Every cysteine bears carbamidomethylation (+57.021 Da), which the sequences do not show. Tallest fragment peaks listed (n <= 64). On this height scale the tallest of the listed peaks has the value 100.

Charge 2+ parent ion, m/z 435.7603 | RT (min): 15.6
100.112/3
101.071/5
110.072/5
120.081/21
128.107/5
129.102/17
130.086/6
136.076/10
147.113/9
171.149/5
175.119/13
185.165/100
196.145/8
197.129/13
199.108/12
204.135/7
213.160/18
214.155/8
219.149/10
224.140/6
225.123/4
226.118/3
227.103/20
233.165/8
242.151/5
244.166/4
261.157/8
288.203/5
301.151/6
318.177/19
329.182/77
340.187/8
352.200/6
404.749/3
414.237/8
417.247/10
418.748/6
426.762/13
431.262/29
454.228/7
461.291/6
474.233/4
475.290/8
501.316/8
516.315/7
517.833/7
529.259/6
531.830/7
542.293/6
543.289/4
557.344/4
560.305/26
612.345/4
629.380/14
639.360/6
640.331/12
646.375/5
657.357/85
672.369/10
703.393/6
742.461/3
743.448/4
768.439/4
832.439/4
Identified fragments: 175.119 (y(1)+) | 288.203 (y(2)+) | 501.316 (y(4)+) | 629.380 (y(5)+) | 742.461 (y(6)+) | 242.151 (b(2)+) | 612.345 (y(5)-NH3+) | 224.140 (b(2)-H2O+) | 225.123 (b(2)-NH3+) | 352.200 (b(3)-H2O+) | 101.071 (a(1)+) | 214.155 (a(2)+) | 426.762 (parent-H2O++)
Sequence: QLQNVLR
Confidence in the match: strong
Chemical formula: C37H67N13O11; Intensity explained: 12%; Bond coverage: 5 of 6; From protein: Regulatory protein LuxO (luxO, Q9KT84); Position in protein: 351-357; Organism: Vibrio cholerae

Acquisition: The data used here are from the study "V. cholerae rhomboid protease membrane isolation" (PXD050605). The biological source of the sample is Vibrio cholerae O1 biovar El Tor str. N16961. Recorded for this sample: strain: N16961; material: membrane fraction; fraction: gel band 10. The sample was digested using trypsin. Mass spectrometer: Orbitrap Fusion Lumos.